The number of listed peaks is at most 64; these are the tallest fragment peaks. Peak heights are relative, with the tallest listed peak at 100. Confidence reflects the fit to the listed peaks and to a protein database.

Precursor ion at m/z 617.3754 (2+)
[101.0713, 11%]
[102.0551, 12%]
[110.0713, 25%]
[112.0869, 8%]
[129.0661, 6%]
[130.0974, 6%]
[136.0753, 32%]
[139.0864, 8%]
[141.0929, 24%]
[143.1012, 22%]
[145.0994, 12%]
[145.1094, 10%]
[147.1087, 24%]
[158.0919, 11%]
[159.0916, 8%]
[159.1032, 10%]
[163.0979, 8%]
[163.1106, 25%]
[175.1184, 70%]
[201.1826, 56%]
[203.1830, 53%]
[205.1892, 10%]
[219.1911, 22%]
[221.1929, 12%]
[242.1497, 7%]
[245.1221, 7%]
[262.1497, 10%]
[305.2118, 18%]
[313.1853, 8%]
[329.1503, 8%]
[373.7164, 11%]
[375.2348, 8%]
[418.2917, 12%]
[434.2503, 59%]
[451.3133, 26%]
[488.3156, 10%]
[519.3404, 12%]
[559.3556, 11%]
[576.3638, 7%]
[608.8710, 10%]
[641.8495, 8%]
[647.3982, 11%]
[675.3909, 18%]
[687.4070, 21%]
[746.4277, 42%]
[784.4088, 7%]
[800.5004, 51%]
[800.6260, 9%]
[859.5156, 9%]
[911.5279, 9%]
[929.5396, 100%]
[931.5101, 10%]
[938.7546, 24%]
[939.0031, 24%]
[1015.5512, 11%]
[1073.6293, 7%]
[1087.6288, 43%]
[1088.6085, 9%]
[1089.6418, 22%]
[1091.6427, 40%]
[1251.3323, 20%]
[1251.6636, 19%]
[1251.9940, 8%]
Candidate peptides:
- [iTRAQ8plex]-ELQALLSR	0.99
Elemental formula: C47[13C]7H96N15[15N]O16; Theoretical neutral mass: 1232.7395 Da; Share of listed intensity explained: 34%; Order taken from the database: none
Interpreted peaks:
101.0713 → imm. Q
102.0551 → imm. E
112.0869 → imm. R-NH3
158.0919 → y1-NH3
175.1184 → y1
245.1221 → y2-NH3
262.1497 → y2
305.2118 → whole tag
313.1853 → int(LQA)
375.2348 → y3
434.2503 → b1
488.3156 → y4
519.3404 → a2
559.3556 → y5
608.8710 → prec-NH3^2+
647.3982 → a3
675.3909 → b3
687.4070 → y6
746.4277 → b4
800.5004 → y7
859.5156 → b5

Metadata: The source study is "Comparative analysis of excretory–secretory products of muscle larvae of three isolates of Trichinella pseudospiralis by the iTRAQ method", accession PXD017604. The sample was obtained from Trichinella pseudospiralis. Excretory-secretory products of muscle larvae from three geographic isolates of Trichinella pseudospiralis (Russia, USA, Australia) were compared by iTRAQ-based quantitative proteomics. Each isolate was labelled with two iTRAQ channels, and all six were pooled, so every run holds all isolates. Recorded for this sample: material: excretory-secretory products of muscle larvae; time: muscle larva stage; isolates mixed: USA, Australia, Russia (2 channels each). The proteins had been digested by trypsin. Acquisition instrument: Q Exactive.